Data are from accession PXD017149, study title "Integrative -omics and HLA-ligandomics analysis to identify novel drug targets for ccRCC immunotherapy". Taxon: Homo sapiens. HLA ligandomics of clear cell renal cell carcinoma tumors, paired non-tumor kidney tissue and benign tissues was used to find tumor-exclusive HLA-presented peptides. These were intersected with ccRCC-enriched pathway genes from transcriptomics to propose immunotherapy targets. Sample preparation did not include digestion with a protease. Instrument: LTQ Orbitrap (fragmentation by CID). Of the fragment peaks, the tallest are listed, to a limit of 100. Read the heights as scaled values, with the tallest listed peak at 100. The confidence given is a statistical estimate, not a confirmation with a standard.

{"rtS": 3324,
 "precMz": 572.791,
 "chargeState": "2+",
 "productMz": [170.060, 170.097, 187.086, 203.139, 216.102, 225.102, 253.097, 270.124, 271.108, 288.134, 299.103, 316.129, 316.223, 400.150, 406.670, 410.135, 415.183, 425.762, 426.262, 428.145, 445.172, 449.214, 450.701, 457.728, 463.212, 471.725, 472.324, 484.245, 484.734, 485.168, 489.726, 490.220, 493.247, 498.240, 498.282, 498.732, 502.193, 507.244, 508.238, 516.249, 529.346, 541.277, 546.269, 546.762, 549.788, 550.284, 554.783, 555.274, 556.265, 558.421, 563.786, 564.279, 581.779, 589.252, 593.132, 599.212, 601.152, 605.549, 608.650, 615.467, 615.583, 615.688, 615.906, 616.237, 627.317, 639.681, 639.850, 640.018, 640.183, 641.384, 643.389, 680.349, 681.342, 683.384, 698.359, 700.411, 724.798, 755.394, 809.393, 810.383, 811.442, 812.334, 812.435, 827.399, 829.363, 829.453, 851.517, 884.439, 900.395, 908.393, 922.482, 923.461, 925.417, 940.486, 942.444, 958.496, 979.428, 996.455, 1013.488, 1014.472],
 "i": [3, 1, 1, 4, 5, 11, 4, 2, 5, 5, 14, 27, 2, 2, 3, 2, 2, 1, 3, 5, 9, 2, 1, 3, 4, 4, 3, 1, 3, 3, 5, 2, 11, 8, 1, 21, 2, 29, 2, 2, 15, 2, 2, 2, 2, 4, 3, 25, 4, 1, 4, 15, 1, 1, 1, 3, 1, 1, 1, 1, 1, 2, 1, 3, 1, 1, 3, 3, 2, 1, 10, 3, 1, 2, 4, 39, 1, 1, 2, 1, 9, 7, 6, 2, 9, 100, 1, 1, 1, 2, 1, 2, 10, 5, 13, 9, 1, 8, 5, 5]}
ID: WEEGNGRIAL [99%]
Calculated monoisotopic mass: 1143.5673 Da
Explained intensity: 66%
Backbone bonds with an ion: 9 of 9
Source protein: Gap junction alpha-5 protein (GJA5, P36382)
Position in protein: 136-145
Organism: Homo sapiens
Fragment annotation: [(203.139, "y2"), (316.223, "y3"), (472.324, "y4"), (529.346, "y5"), (643.389, "y6"), (700.411, "y7"), (829.453, "y8"), (958.496, "y9"), (316.129, "b2"), (445.172, "b3"), (502.193, "b4"), (616.237, "b5"), (829.363, "b7"), (415.183, "b7(2+)"), (942.444, "b8"), (471.725, "b8(2+)"), (1013.488, "b9"), (507.244, "b9(2+)"), (683.384, "y7-17"), (811.442, "y8-18"), (940.486, "y9-18"), (599.212, "b5-17"), (812.334, "b7-17"), (406.670, "b7-17(2+)"), (925.417, "b8-17"), (463.212, "b8-17(2+)"), (996.455, "b9-17"), (498.240, "b9-18(2+)"), (498.732, "b9-17(2+)"), (288.134, "a2"), (563.786, "p-18(2+)"), (564.279, "p-17(2+)")]